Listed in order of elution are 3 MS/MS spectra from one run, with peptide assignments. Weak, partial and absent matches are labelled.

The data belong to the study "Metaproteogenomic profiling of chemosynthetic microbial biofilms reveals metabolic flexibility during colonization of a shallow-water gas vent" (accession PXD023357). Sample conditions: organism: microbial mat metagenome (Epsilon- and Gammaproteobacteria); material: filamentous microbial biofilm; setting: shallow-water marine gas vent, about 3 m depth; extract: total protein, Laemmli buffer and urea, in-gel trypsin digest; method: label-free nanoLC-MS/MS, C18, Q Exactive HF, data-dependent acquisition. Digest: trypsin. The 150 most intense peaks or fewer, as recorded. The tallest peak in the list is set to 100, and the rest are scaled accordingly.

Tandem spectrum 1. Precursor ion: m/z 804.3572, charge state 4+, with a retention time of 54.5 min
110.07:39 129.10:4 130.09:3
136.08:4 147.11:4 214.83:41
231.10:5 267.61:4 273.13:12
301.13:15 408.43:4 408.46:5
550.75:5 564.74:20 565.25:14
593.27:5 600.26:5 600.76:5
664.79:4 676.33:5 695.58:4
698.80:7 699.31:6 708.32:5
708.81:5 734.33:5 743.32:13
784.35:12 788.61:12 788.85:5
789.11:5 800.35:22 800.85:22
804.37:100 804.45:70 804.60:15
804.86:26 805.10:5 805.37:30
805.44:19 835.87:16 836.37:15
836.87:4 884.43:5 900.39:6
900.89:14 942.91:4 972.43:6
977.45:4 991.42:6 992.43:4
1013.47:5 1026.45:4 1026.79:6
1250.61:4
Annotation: 147.11 = y1 +K, 593.27 = y5, 884.43 = y7 +YK, 1013.47 = y8 +E, 708.32 = y12++, 1026.45 = y29+++, 301.13 = b2 +HY, 991.42 = b9, 564.74 = b10++ +H, 600.26 = b11++ +A, 743.32 = b15++, 800.35 = b16++ +N, 835.87 = b17++ +A, 900.39 = b18++ +E, 129.10 = y1-H2O, 130.09 = y1-NH3, 676.33 = y12-CH4SO++, 698.80 = b14-H2O++, 734.33 = b15-H2O++, 273.13 = a2, 231.10 = SE[Methyl] internal, 110.07 = immonium H, 136.08 = immonium Y, 565.25 = b10++ M+1, 600.76 = b11++ M+1, 699.31 = b14-H2O++ M+1, 800.85 = b16++ M+1, 836.37 = b17++ M+1, 836.87 = b17++ M+2, 992.43 = b9 M+1, 1026.79 = y29+++ M+1
Top hit: HYDSGVQFGHAGASANAESE[Methyl]TAEYKNNAM[Oxidation]K, probability 0.35
Measured neutral mass: 3213.400 Da

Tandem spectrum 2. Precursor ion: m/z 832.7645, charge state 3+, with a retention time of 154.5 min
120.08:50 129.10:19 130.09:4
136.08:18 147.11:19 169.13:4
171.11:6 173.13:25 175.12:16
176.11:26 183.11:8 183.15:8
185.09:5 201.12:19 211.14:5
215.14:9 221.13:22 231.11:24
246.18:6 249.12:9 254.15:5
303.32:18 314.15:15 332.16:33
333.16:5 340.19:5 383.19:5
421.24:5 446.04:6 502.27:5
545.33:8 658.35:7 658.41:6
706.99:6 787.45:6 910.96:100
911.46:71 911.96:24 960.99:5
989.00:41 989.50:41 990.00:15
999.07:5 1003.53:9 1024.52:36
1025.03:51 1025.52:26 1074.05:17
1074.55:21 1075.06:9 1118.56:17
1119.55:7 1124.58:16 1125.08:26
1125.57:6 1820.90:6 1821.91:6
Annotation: 147.11 = y1 +K, 246.18 = y2 +V, 545.33 = y5 +GEI, 658.41 = y6 +I, 787.45 = y7 +E, 1003.53 = y9 +SE, 502.27 = y9++, 1118.56 = y10 +D, 1820.90 = y16, 910.96 = y16++, 989.00 = y18++ +GV, 1024.52 = y19++ +A, 1074.05 = y20++ +V, 1124.58 = y21++ +T, 249.12 = b2 +FT, 129.10 = y1-H2O, 130.09 = y1-NH3, 231.11 = b2-H2O, 332.16 = b3-H2O, 658.35 = b7-H2O, 221.13 = a2, 171.11 = VA internal, 173.13 = TV-CO internal, 183.11 = TV-H2O internal, 183.15 = PI-CO internal, 201.12 = TV internal, 211.14 = PI internal, 254.15 = GVP internal, 120.08 = immonium F, 333.16 = b3-H2O M+1, 911.46 = y16++ M+1, 911.96 = y16++ M+2, 989.50 = y18++ M+1, 990.00 = y18++ M+2, 1025.03 = y19++ M+1, 1025.52 = y19++ M+2, 1074.55 = y20++ M+1, 1075.06 = y20++ M+2, 1119.55 = y10 M+1, 1125.08 = y21++ M+1, 1125.57 = y21++ M+2, 1821.91 = y16 M+1
Top hit: FTTVAGVPIEDLLDSEEIGEIVK and a sodium ion in place of a proton (+21.982 Da), position not fixed by the fragments, probability 0.90
Measured neutral mass: 2495.272 Da

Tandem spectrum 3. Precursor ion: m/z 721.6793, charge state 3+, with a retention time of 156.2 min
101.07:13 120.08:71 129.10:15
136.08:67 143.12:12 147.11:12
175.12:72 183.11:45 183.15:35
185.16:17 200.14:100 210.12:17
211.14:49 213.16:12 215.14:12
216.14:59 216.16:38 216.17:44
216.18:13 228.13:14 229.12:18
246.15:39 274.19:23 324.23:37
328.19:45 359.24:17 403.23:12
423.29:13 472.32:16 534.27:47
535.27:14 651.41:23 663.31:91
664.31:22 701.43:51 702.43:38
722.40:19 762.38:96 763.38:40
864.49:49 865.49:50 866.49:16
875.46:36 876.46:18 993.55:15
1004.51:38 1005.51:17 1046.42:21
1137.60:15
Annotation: none
Top hit: none found
Measured neutral mass: 2162.016 Da